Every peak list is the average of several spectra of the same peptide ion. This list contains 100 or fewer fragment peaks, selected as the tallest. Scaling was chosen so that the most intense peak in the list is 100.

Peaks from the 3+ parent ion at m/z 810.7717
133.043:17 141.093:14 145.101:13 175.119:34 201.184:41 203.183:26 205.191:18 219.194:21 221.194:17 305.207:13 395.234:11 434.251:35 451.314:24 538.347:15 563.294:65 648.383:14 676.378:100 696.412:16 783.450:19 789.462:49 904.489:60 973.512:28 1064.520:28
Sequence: [+304.2054]-EELIDC[+57.0215]LGTIAQSGTSK[+304.2054] [near certain, 99%]
Modifications: an iTRAQ 8-plex tag on the N-terminus, carbamidomethylation on C6 and an iTRAQ 8-plex tag on K17; Calculated mass: 2429.2933 Da; Share of listed intensity explained: 67%; Cleavages seen: 10 of 16
What each peak is: y1 451.31 | y2 538.35 | y4 696.41 | y5 783.45 | b1 434.25 | b2 563.29 | b3 676.38 | b4 789.46 | b5 904.49 | b6 1064.52 | a3 648.38 | Imm-C(cam) 133.04 | intact tag 305.21

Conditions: The sample was obtained from Arabidopsis thaliana. Peptides were fragmented with HCD.